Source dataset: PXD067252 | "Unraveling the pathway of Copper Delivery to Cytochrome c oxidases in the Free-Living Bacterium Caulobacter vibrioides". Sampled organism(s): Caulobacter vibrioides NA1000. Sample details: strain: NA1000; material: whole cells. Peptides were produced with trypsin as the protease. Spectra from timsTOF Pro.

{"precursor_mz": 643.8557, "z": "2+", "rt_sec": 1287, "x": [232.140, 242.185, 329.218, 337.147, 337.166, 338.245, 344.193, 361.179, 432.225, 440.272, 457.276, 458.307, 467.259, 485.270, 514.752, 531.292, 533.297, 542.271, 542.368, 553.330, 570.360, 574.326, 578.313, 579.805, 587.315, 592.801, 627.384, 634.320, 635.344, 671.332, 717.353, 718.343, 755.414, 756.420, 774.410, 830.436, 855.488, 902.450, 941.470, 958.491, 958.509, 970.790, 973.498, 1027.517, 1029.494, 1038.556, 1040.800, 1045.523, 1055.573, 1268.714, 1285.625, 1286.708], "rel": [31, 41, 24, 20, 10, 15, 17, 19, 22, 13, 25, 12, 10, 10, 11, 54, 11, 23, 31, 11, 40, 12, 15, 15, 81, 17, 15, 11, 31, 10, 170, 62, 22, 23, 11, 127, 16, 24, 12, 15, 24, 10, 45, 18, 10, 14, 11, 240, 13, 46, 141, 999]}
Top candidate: LKSQLGEVAEGR 99%
Chemical formula: C54H95N17O19; Precursor mass error: -1.7 ppm; Intensity explained: 78%; Bond coverage: 10 of 11; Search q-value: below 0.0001; Protein: Phospho-2-dehydro-3-deoxyheptonate aldolase (CCNA_02385, A0A0H3CBY3); Precursor neutral mass: 1285.697 Da; Stretches of unproven order: G11-R12
Fragment annotation: y2+ (232.140) | b2+ (242.185) | b3+ (329.218) | internal KSQ (344.193) | y3+ (361.179) | y4+ (432.225) | b4+ (457.276) | y10-NH3++ (514.752) | y5+ (531.292) | a5+ (542.368) | b5-NH3+ (553.330) | b5+ (570.360) | y11-H2O++ (578.313) | y11++ (587.315) | b6+ (627.384) | precursor-NH3++ (635.344) | y7+ (717.353) | b7+ (756.420) | y8+ (830.436) | b8+ (855.488) | y9-NH3+ (941.470) | y9+ (958.491) | y10-H2O+ (1027.517) | b10-NH3+ (1038.556) | y10+ (1045.523) | b10+ (1055.573) | precursor+ (1286.708)